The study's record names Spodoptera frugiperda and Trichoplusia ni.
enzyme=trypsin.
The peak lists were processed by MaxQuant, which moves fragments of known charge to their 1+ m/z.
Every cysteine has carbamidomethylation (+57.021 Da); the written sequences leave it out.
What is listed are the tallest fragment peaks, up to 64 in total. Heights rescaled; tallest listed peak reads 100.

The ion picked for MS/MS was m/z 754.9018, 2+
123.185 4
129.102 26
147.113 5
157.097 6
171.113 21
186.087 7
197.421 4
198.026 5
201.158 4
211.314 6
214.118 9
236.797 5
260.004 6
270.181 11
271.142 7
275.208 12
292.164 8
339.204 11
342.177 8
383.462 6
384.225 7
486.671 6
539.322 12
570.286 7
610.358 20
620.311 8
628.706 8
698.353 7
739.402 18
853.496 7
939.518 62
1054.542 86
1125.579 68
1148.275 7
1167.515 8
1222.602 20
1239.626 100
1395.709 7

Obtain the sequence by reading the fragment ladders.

Charge 2+ and m/z 754.9018 put the neutral mass of the precursor at 1507.789 Da.

Here is the y series, read from the C-terminus and starting from water plus a proton (19.018):
y1 147.113: +128.095 = K
y2 275.208: +128.095 = K
y4 539.322: +264.114 = a gap consistent with T + Y
y5 610.358: +71.036 = A
y6 739.402: +129.044 = E
y8 939.518: +200.116 = a gap consistent with L/I + S, or T + V
y9 1054.542: +115.024 = D
y10 1125.579: +71.037 = A
y11 1239.626: +114.047 = N
y? 1395.709: +156.083 = a gap consistent with R, or G + V
Intact peptide (MH+) less the final y ion: 113.09 = L/I

b fragments, read from the N-terminus, starting with one proton (1.007):
b2 171.113: +170.106 = a gap consistent with A + V, or G + L/I
b3 270.181: +99.068 = V
b4 384.225: +114.044 = N
b? 570.286: +186.061 = a gap consistent with W, or A + D, or E + G

b 171.113 plus y 1395.709 differs from the neutral mass plus two protons by 57.02 = G

These steps get as far as LGVNAD{200.116}EA{264.114}KK, leaving the gaps open. L stands for leucine or isoleucine, which have the same mass.

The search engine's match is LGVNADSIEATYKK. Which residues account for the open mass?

200.116: SI, 200.116 by calculation
264.114: TY, 264.111 by calculation
Its calculated mass is 1507.788 Da, and the precursor gives 1507.789.

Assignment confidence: 99%
Explained peaks:
1239.626 → y11
1054.542 → y9
1125.579 → y10
939.518 → y8
129.102 → y1-H2O
171.113 → b2
610.358 → y5
1222.602 → y11-NH3
739.402 → y6
275.208 → y2
539.322 → y4
270.181 → b3
214.118 → internal VN
342.177 → internal GVNA
620.311 → y11^2+
292.164 → internal YK
384.225 → b4
1395.709 → y13
186.087 → internal NA
698.353 → y13^2+
570.286 → b6
271.142 → internal GVN
157.097 → internal GV
147.113 → y1